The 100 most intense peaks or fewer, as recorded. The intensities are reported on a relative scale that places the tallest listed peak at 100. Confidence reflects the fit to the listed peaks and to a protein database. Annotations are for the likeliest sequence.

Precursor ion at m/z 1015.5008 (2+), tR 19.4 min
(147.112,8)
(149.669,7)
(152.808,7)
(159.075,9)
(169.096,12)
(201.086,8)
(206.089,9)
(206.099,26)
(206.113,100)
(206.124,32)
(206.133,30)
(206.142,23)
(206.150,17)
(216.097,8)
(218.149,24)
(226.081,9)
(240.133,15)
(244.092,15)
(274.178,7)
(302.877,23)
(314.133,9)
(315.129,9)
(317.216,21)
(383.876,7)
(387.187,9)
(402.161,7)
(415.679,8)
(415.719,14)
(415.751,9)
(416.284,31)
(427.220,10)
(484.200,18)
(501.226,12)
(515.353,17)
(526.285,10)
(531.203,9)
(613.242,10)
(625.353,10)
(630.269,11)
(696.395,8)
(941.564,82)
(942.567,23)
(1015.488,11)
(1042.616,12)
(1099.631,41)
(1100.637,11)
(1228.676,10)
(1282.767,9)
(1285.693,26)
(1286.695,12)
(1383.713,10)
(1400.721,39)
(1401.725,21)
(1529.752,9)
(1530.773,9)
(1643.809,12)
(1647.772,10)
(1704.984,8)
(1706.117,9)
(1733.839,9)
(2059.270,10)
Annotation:
147.11  y1
159.08  int. SA
169.10  b2-H2O
201.09  int. AE
216.10  int. EN-CO
218.15  y2
226.08  int. EN-H2O
240.13  b3-H2O
244.09  int. EN
314.13  int. PSE
315.13  int. AEN
317.22  y3
387.19  b4
402.16  int. SAEN
416.28  y4
427.22  int. PSEI
484.20  b5-NH3
501.23  b5
515.35  y5
526.29  int. PSEIV
613.24  b6-NH3
625.35  int. PSEIVV
630.27  b6
941.56  y9
942.57  y9 isotope
1042.62  y10
1099.63  y11
1100.64  y11 isotope
1228.68  y12
1285.69  y13
1286.70  y13 isotope
1400.72  y14
1401.73  y14 isotope
1529.75  y15
1643.81  y16
Leading candidate: VSAENEN[Deamidated]GEGTPSEIVVVAK
Estimated confidence: 99%
Not ruled out: none
Molecular formula: C85H140N22O35 | Error: +0.9 ppm | Share of listed intensity explained: 59% | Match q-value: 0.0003 | Source protein: Titin (Ttn, A2ASS6) | Protein's organism: Mus musculus | Neutral mass: 2028.987 Da | Stretches of unproven order: V1-E4, P12-I15

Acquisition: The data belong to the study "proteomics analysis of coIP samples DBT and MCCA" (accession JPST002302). Source organism: Mus musculus. Sample details: genotype: wild type; treatment: anti-MCCA antibody pull-down. The enzyme used for digestion was trypsin. Note that the data were acquired on Q Exactive with HCD fragmentation.